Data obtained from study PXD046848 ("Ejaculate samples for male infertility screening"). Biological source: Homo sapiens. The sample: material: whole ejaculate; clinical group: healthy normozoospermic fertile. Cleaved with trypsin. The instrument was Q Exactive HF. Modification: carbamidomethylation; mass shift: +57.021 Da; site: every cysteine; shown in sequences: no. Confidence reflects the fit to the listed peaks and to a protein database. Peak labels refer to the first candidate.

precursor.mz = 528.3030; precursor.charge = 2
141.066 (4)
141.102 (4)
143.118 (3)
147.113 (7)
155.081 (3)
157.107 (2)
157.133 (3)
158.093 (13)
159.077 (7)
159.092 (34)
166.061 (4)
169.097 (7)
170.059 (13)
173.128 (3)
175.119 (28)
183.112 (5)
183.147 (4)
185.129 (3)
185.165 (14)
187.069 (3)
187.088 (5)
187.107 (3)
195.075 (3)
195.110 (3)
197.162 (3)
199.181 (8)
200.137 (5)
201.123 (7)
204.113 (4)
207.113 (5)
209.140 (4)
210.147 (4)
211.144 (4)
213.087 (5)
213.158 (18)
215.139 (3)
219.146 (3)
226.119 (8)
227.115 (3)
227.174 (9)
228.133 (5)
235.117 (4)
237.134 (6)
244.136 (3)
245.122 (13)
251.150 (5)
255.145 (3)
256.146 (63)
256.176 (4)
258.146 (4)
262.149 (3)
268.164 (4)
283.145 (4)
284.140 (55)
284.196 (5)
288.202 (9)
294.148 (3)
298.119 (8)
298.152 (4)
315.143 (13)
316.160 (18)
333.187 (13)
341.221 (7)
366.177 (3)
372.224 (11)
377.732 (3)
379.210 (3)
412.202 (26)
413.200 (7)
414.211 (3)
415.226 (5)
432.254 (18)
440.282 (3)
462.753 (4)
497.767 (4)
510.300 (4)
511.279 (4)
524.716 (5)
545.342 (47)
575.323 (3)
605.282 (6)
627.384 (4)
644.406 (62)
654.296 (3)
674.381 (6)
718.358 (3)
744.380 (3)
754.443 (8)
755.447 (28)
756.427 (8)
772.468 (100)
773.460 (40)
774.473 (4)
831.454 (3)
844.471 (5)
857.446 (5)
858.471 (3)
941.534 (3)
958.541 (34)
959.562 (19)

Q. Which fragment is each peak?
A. 141.066 internal AS-H2O; 157.107 y1-H2O; 158.093 y1-NH3; 159.077 internal AS; 159.092 W immonium; 175.119 y1; 185.165 internal VL-CO; 200.137 internal QV-CO; 213.158 internal VL; 228.133 internal QV; 244.136 y2-H2O; 245.122 y2-NH3; 256.146 a2; 258.146 internal VAS; 262.149 y2; 284.140 b2; 284.196 internal LVA; 315.143 internal WQ; 316.160 y3-NH3; 333.187 y3; 377.732 y7-H2O²⁺; 412.202 b3; 414.211 internal WQV; 415.226 y4-NH3; 432.254 y4; 545.342 y5; 627.384 y6-NH3; 644.406 y6; 754.443 y7-H2O; 755.447 y7-NH3; 772.468 y7; 941.534 y8-NH3; 958.541 y8

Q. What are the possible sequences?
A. {"PWQVLVASR": "99%"}